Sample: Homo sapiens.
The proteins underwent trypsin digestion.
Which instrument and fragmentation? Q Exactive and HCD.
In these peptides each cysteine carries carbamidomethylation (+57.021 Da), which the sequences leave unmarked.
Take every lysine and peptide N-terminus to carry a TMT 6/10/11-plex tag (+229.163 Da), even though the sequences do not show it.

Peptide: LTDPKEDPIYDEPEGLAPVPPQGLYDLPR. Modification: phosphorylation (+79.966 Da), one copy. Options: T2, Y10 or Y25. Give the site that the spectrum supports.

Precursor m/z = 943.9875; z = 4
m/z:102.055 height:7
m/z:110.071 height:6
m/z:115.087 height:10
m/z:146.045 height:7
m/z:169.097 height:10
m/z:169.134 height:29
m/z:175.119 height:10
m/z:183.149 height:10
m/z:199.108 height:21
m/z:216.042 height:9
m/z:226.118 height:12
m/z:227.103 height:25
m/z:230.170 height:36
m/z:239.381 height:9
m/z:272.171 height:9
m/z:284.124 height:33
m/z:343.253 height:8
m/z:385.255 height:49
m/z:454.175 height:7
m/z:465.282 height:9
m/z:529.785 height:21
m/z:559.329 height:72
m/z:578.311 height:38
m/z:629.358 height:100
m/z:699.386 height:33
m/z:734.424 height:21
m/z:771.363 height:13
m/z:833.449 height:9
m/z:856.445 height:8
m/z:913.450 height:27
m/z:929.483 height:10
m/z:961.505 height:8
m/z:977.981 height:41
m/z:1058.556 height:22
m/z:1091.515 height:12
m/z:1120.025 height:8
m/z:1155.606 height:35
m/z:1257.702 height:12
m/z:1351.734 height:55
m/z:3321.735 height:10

Position of the modification: Y10. Written out: LTDPKEDPIY(ph)DEPEGLAPVPPQGLYDLPR. It is Y10, and not T2, that fits b3+ at 559.329, b7++ at 629.358 and b9++ at 734.424. The evidence from y10++ at 578.311, b12++ at 977.981 and y12+ at 1351.734 fits Y10 and not Y25.

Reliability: 99%
Explained peaks: 102.055 imm E, 169.097 internal AP, 175.119 y1+, 199.108 internal EP-CO, 216.042 imm Y(ph), 226.118 internal PQ, 227.103 internal EP, 230.170 whole tag, 272.171 y2+, 284.124 internal PEG, 343.253 b1+, 385.255 y3+, 454.175 internal PIY(ph), 529.785 y9++, 559.329 b3+, 578.311 y10++, 629.358 b7++, 699.386 internal DPKE, 734.424 b9++, 833.449 y7+, 913.450 b11++, 961.505 y8+, 977.981 b12++, 1058.556 y9+, 1155.606 y10+, 1257.702 b7+, 1351.734 y12+